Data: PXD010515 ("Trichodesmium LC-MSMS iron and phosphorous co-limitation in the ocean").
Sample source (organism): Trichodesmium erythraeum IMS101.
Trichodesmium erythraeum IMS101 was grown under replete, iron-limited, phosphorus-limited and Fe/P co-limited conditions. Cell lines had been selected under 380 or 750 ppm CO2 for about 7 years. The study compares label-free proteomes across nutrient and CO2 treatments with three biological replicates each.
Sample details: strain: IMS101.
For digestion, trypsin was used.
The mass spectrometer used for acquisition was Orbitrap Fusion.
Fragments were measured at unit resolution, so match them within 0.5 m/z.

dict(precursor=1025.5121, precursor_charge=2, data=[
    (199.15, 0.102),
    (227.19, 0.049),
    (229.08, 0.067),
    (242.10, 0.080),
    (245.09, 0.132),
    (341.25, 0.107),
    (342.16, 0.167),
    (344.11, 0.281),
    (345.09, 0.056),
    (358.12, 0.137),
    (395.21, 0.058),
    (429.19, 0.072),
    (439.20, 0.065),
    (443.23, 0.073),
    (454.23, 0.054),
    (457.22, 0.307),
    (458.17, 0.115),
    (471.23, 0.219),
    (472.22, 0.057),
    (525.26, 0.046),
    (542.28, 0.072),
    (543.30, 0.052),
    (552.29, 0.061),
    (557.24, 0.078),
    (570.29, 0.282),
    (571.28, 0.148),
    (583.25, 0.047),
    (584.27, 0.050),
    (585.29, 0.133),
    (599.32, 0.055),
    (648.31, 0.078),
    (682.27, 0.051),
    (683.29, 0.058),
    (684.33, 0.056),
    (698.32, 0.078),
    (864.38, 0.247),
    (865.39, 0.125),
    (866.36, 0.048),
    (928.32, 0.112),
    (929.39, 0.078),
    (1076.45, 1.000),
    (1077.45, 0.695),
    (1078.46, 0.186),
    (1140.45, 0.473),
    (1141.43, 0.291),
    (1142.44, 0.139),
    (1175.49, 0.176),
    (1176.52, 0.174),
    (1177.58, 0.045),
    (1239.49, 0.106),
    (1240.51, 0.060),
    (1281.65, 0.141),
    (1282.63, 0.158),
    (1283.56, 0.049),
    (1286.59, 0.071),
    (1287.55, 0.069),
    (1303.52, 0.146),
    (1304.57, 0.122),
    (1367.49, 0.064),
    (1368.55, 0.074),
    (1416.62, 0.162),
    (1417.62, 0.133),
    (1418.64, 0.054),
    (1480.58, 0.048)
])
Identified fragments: {"199.15": "a2", "227.19": "b2", "342.16": "b3", "395.21": "y3", "443.23": "a4", "454.23": "b4-17", "471.23": "b4", "472.22": "b4 M+1", "542.28": "a5", "552.29": "b5-18", "570.29": "b5", "683.29": "b6", "928.32": "y8", "929.39": "y8 M+1", "1140.45": "y10", "1141.43": "y10 M+1", "1239.49": "y11", "1240.51": "y11 M+1", "1367.49": "y12", "1480.58": "y13"}
Rank 1: IIDEVIQVPDSEAM[Oxidation]VYGR
Est. probability: 0.98
PTMs: oxidation on M14 | Formula: C89H144N22O31S | Calculated monoisotopic mass: 2049.0089 Da | Intensity explained: 28% | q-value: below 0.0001 | Protein's organism: Trichodesmium erythraeum | Precursor neutral mass: 2049.010 Da | Order taken from the database: P9-D10, S11-V15, Y16-R18